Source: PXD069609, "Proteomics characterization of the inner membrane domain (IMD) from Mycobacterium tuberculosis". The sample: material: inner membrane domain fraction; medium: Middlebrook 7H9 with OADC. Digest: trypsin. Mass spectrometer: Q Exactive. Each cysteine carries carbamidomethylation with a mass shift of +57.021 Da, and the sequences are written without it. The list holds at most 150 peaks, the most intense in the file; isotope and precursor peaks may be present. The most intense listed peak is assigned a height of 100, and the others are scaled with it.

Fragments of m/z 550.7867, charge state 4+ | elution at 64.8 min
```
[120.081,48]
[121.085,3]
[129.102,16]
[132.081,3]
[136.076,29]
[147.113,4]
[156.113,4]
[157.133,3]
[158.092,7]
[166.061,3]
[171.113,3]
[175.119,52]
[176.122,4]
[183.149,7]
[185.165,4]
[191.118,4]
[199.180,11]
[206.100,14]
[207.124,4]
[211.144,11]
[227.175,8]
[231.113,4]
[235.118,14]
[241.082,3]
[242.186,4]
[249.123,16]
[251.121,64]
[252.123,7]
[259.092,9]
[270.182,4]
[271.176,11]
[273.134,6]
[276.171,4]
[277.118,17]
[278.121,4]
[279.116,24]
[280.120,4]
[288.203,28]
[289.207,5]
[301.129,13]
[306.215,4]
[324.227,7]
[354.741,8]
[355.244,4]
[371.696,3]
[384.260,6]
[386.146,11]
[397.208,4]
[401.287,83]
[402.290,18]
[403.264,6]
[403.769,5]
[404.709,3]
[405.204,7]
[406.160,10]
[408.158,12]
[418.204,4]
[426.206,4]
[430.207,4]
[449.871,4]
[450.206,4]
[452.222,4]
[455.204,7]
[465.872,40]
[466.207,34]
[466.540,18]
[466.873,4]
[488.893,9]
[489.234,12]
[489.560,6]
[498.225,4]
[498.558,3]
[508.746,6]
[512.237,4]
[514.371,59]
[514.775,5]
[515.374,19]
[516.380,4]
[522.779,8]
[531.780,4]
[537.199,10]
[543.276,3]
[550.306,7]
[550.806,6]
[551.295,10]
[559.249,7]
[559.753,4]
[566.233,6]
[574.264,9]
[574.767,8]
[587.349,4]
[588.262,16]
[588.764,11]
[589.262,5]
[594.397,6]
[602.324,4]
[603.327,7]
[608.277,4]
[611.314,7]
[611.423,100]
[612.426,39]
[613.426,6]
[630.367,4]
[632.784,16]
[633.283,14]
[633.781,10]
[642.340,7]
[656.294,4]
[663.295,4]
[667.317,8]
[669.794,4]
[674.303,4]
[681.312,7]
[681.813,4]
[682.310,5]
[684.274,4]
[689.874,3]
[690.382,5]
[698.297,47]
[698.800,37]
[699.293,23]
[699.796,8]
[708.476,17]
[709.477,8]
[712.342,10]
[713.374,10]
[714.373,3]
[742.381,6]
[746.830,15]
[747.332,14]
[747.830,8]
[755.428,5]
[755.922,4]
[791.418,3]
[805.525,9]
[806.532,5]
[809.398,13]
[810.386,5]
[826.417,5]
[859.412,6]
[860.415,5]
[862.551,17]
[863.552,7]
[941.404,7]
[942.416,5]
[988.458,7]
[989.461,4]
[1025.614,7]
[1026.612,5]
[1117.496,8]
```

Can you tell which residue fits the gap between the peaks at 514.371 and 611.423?
The gap comes to 97.052. The residue that fits is proline (P), residue mass 97.053.

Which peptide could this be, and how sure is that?
MFEEFKEPHYGPPPLLLR
Reliability: confident, 99%

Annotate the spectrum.
120.08 -> immonium F | 121.09 -> immonium F iso1 | 136.08 -> immonium Y | 158.09 -> y1-17 | 175.12 -> y1 | 176.12 -> y1 iso1 | 183.15 -> int. PL-28 | 199.18 -> int. LL-28 | 207.12 -> int. PH-28 | 211.14 -> int. PL | 227.18 -> int. LL | 235.12 -> int. PH | 241.08 -> int. EE-18 | 249.12 -> int. FE-28 | 251.12 -> a2 | 252.12 -> a2 iso1 | 259.09 -> int. EE | 271.18 -> y2-17 | 273.13 -> int. HY-28 | 276.17 -> int. FK | 277.12 -> int. FE | 278.12 -> int. FE iso1 | 279.12 -> b2 | 280.12 -> b2 iso1 | 288.20 -> y2 | 289.21 -> y2 iso1 | 301.13 -> int. HY | 306.22 -> y5^2 | 324.23 -> int. PLL | 354.74 -> y6^2 | 355.24 -> y6^2 iso1 | 384.26 -> y3-17 | 401.29 -> y3 | 402.29 -> y3 iso1 | 403.26 -> y7^2 | 403.77 -> y7^2 iso1 | 406.16 -> int. FEE | 408.16 -> b3 | 455.20 -> int. PHYG | 465.87 -> b11^3 | 466.21 -> b11^3 iso1 | 466.54 -> b11^3 iso2 | 466.87 -> b11^3 iso3 | 498.23 -> b12^3 | 498.56 -> b12^3 iso1 | 514.37 -> y4 | 515.37 -> y4 iso1 | 516.38 -> y4 iso2 | 537.20 -> b4 | 588.26 -> b9^2 | 588.76 -> b9^2 iso1 | 589.26 -> b9^2 iso2 | 594.40 -> y5-17 | 611.42 -> y5 | 612.43 -> y5 iso1 | 613.43 -> y5 iso2 | 630.37 -> y11^2 | 669.79 -> b10^2 | 684.27 -> b5 | 708.48 -> y6 | 709.48 -> y6 iso1 | 746.83 -> b12^2 | 747.33 -> b12^2 iso1 | 747.83 -> b12^2 iso2 | 805.53 -> y7 | 806.53 -> y7 iso1 | 862.55 -> y8 | 863.55 -> y8 iso1 | 941.40 -> b7 | 942.42 -> b7 iso1 | 1025.61 -> y9 | 1026.61 -> y9 iso1

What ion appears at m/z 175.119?
The peak at m/z 175.119 is assigned to y1, which represents the last residue (R), charge 1+.

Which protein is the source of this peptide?
3-hydroxybutyryl-CoA dehydrogenase (fadB2, P9WNP7), residues 251 to 268.

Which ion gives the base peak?
m/z 611.423 = y5; the last 5 residues (PLLLR), charge 1+.

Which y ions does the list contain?
y1, y2, y3, y4, y5, y6, y7, y8, y9 and y11.